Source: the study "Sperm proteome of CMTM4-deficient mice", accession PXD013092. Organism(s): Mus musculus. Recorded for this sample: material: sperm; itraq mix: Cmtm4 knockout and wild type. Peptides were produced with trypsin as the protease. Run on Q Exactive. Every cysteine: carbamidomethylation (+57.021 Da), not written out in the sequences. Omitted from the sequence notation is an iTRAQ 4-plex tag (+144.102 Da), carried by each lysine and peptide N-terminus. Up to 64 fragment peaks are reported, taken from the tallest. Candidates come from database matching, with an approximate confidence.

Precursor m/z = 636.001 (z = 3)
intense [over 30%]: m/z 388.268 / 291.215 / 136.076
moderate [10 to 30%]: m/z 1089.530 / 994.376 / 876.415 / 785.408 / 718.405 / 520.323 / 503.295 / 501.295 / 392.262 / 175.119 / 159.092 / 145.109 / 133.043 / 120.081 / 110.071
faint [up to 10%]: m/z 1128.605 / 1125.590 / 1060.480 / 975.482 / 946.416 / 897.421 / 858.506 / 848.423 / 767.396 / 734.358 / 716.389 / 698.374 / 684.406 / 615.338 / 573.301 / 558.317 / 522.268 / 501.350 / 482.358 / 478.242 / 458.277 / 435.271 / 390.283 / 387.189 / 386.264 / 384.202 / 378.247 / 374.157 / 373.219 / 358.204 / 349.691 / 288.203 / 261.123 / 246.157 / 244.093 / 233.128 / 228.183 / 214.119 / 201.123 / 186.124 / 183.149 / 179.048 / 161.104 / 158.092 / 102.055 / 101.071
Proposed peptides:
  WGLGGTCVNVGCIPK: confident
PTMs: only the fixed ones
Calculated mass: 1904.9844 Da
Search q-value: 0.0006
Order not shown by the fragments: W1-L3, G11-C12
Annotated peaks:
133.043: C(cam) immonium
145.109: cleaved tag
159.092: W immonium
186.124: y_2-NH3++
291.215: y_1
388.268: y_2
501.295: b_3
501.350: y_3
558.317: b_4
615.338: b_5
698.374: b_6-H2O
716.389: b_6
718.405: y_5
848.423: a_7
876.415: b_7
975.482: b_8
1089.530: b_9